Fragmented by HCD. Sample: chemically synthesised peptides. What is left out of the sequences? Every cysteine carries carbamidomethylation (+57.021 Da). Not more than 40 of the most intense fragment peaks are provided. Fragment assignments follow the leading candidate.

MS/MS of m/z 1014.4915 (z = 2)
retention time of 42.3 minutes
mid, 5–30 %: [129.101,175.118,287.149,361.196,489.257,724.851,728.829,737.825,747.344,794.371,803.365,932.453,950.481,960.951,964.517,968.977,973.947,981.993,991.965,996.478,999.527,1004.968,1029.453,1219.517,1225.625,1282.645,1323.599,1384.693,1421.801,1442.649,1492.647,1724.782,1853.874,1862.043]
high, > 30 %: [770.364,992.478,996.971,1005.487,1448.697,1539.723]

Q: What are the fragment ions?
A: 175.118 [y1 +R] | 999.527 [y8] | 1225.625 [y10 +PE] | 1282.645 [y11 +G] | 1442.649 [y12 +C] | 1539.723 [y13 +P] | 770.364 [y13++] | 1724.782 [y15 +GQ] | 361.196 [b3 +FRG] | 489.257 [b4 +Q] | 803.365 [b7 +PCG] | 1029.453 [b9 +PE] | 1492.647 [b13] | 1853.874 [b16 +IFT] | 932.453 [y16-NH3++] | 287.149 [b2-NH3] | 737.825 [b13-H2O++] | 794.371 [b14-H2O++] | 1005.487 [p-H2O++]

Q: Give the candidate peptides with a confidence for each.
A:
#1 FRGQPCGPENFTTIFTR [99%]

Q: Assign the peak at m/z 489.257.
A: At m/z 489.257: b4, corresponding to the first 4 residues (FRGQ), charge 1+.